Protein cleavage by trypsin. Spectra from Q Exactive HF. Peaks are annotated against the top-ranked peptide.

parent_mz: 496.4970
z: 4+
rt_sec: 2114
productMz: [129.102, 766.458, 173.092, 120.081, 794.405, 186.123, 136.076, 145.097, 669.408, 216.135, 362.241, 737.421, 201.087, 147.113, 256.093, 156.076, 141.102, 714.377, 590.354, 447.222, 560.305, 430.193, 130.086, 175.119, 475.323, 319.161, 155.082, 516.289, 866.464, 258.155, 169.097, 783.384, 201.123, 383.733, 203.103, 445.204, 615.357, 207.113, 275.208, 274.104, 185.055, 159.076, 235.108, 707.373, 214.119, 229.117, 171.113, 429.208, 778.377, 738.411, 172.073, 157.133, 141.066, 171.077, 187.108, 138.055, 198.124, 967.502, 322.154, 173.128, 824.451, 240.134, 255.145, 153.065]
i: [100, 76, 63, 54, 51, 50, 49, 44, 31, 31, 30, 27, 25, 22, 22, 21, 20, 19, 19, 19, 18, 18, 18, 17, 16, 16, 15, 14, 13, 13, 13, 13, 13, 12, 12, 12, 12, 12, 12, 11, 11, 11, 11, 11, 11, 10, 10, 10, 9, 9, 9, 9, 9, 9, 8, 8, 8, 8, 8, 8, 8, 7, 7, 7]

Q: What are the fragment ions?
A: 120.081 imm(F), 129.102 y1-H2O, 130.086 y1-NH3, 141.102 b3-H2O++, 147.113 y1, 171.113 b2, 275.208 y2, 362.241 y3, 475.323 y4, 590.354 y5, 737.421 y6, 866.464 y7, 967.502 y8

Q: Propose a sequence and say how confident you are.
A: IGKGSDEGNASTEFDISKK (99%)

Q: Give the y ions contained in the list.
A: y1, y2, y3, y4, y5, y6, y7 and y8.

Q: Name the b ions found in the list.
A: b2.

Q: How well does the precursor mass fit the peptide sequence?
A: The error is -0.2 ppm relative to the theoretical m/z of 496.4971.

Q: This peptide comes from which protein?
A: Large ribosomal subunit protein uL3 (Aud_001145, A0A8E0QIC1, Aspergillus udagawae), residues 333 to 351 (shared; other genes: 6).